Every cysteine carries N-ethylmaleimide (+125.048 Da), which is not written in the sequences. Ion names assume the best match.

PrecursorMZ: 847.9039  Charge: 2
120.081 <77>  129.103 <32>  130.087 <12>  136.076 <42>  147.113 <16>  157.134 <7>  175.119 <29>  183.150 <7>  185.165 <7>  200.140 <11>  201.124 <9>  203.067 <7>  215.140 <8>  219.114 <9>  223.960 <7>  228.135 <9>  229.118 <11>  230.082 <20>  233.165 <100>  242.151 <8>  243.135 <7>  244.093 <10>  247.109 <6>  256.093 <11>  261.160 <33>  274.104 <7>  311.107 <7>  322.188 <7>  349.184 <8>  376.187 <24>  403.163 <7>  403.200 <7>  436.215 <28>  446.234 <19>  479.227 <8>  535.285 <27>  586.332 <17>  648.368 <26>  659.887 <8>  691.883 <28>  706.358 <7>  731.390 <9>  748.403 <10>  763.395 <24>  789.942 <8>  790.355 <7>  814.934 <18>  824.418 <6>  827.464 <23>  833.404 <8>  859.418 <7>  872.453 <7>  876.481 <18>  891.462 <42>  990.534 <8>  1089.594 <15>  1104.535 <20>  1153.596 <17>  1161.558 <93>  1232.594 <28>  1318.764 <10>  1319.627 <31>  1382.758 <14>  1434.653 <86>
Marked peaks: y1 +R (175.119); y3 +SS (349.184); y4 +S (436.215); y5 +V (535.285); y6 +I (648.368); y7 +D (763.395); y8 +L (876.481); y9 +C (1104.535); y10 +G (1161.558); y11 +A (1232.594); y12 +S (1319.627); y13 +D (1434.653); b2 +FI (261.160); b3 +D (376.187); a2 (233.165); int(ID-CO) (201.124); int(DS) (203.067); int(ID) (229.118); int(DSA-H2O) (256.093); int(DSA) (274.104); Imm-F (120.081)
Peptide matches:
#1 FIDSAGCLDIVSSSR - 0.99
Modified residues: only the fixed ones; Intensity explained: 56%; Bond coverage: 12 of 14

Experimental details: The sample was prepared from Drosophila melanogaster. Sample details: strain: S2R+; material: cells; genotype: control knockdown (lacZ dsRNA). Proteins were cut into peptides with trypsin. Measured on Q Exactive Plus (HCD).